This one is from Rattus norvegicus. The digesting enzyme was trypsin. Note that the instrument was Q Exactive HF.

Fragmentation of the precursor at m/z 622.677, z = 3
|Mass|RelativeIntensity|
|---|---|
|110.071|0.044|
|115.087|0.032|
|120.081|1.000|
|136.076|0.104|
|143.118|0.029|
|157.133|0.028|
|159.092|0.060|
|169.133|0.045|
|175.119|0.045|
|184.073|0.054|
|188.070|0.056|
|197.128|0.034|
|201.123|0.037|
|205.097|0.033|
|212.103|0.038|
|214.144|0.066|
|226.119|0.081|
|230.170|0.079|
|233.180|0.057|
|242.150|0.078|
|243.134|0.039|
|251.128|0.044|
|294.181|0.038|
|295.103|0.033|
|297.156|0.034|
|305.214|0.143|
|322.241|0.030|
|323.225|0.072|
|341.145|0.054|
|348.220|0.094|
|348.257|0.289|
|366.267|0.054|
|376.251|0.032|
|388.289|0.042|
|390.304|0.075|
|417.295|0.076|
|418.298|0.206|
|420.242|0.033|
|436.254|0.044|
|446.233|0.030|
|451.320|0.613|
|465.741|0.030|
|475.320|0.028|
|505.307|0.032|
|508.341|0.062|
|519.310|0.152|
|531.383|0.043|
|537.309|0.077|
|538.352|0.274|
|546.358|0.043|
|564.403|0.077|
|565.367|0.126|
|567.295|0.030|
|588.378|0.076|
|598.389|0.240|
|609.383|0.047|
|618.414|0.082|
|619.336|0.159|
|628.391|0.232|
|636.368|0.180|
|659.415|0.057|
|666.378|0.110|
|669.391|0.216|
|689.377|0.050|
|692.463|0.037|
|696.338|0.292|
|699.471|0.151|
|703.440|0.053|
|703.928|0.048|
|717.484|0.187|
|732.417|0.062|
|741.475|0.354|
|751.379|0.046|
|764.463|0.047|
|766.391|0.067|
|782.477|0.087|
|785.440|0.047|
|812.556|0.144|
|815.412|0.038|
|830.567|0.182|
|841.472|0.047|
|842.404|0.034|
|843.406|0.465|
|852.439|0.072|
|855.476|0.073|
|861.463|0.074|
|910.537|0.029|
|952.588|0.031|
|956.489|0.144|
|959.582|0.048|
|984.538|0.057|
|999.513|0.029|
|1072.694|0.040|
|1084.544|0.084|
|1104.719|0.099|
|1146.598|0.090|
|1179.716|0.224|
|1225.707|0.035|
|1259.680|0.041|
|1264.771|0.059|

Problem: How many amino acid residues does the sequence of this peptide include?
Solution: 10 residues in total.

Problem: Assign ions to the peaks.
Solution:
- 451.320: y1
- 538.352: y2
- 669.391: y3
- 782.477: y4
- 910.537: y5
- 436.254: b1
- 567.295: b2
- 696.338: b3
- 843.406: b4
- 956.489: b5
- 1084.544: b6
- 764.463: y4-H2O
- 815.412: a4
- 120.081: immonium F
- 305.214: cleaved tag

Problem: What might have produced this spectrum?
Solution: [TMTpro]-MMEFLQLMSK[TMTpro]
Certainty: very strong, 99%

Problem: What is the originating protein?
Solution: Ubiquitin-associated protein 1 (Ubap1, Q5XIS7), residues 457 to 466.

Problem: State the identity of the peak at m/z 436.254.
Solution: The identity of the m/z 436.254 peak is b1: the first residue (M), charge 1+.

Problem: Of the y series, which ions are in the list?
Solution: y1, y2, y3, y4 and y5.

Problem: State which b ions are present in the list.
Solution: b1, b2, b3, b4, b5 and b6.